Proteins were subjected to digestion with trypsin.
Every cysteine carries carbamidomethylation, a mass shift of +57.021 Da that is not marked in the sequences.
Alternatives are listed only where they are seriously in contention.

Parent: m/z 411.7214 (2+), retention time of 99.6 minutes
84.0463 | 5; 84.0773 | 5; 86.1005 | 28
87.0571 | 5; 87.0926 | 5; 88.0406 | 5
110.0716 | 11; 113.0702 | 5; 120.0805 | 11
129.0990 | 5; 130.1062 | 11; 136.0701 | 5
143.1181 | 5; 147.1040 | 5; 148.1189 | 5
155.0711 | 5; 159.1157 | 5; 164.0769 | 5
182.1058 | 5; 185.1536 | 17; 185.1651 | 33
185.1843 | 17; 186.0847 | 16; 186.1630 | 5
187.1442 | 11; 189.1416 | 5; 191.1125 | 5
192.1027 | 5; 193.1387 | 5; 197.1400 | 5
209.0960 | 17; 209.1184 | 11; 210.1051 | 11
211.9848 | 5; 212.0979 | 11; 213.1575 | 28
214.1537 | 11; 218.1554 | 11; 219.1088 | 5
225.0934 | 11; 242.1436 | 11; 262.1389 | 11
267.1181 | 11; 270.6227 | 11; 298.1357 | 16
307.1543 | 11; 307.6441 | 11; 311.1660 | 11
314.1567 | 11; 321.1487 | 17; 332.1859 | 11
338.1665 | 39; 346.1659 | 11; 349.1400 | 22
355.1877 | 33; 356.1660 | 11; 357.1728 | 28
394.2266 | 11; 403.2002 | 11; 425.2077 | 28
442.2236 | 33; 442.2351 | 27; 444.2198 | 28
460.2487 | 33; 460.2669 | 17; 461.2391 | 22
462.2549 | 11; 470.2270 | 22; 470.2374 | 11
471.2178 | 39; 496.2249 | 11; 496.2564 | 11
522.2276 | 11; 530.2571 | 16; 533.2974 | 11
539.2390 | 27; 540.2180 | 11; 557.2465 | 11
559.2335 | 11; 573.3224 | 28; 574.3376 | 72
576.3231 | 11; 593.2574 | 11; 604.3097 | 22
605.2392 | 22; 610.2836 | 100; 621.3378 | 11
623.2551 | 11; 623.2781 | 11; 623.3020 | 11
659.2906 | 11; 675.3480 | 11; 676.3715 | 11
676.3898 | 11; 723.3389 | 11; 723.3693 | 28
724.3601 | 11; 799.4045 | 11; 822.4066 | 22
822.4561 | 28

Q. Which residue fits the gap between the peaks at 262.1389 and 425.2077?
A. Delta = 163.0688; match: tyrosine (Y) (residue mass 163.0633).

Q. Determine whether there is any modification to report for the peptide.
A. No, nothing to report.

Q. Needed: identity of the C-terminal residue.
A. It is lysine (K).

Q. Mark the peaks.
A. 87.0571 = immonium N | 88.0406 = immonium D | 129.0990 = y1-H2O | 185.1651 = a2 | 213.1575 = b2 | 262.1389 = y2 | 403.2002 = parent-NH3^2 | 425.2077 = y3 | 496.2249 = y4 | 593.2574 = y5-NH3 | 610.2836 = y5 | 659.2906 = b6-NH3 | 723.3693 = y6 | 724.3601 = y6 13C

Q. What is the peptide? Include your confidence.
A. VLNAYDK
Posterior probability: 95%

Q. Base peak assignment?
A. The identity of the m/z 610.2836 peak is y5: the last 5 residues (NAYDK), charge 1+.

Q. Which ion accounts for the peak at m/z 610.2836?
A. What appears at m/z 610.2836 is y5, namely the last 5 residues (NAYDK), charge 1+.

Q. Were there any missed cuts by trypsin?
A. No missed sites.